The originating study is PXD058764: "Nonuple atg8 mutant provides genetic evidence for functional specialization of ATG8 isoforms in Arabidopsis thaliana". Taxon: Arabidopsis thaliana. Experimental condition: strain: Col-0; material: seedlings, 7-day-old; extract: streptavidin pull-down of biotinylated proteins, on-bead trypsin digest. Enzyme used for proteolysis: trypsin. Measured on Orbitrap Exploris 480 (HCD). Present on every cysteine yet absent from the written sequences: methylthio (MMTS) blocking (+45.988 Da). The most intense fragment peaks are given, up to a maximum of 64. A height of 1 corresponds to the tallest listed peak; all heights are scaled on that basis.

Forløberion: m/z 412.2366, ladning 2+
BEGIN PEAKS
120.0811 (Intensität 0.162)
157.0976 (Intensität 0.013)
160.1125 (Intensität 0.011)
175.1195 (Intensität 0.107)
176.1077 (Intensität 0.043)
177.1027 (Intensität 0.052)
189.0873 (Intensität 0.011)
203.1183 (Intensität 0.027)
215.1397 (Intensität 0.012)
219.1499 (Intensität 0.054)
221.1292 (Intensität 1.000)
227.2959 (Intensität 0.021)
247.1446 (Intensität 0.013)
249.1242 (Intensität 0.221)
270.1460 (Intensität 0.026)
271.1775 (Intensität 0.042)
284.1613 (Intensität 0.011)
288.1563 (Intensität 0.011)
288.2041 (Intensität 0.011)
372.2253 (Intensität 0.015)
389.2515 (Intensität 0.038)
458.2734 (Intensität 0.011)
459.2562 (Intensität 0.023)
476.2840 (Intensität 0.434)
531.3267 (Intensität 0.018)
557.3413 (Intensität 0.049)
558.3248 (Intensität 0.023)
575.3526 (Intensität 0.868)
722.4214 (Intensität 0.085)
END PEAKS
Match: TFVSTIR, 0.99
Calculated monoisotopic mass: 822.4600 Da
Mass error: -1.6 ppm
Intensity explained: 94%
Cleavages seen: 6 of 6
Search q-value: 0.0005
Observed mass: 822.459 Da
Order not shown by the fragments: none
Assignments: a2+ at 221.1292; y5+ at 575.3526; y4+ at 476.2840; b2+ at 249.1242; imm F at 120.0811; y1+ at 175.1195; y6+ at 722.4214; int(FV-CO) at 219.1499; y5-H2O+ at 557.3413; y2-NH3+ at 271.1775; y3+ at 389.2515; int(VST-H2O) at 270.1460; y4-NH3+ at 459.2562; y5-NH3+ at 558.3248; y3-NH3+ at 372.2253; int(FV) at 247.1446; int(TI) at 215.1397; y4-H2O+ at 458.2734; y2+ at 288.2041; int(ST) at 189.0873; int(VST) at 288.1563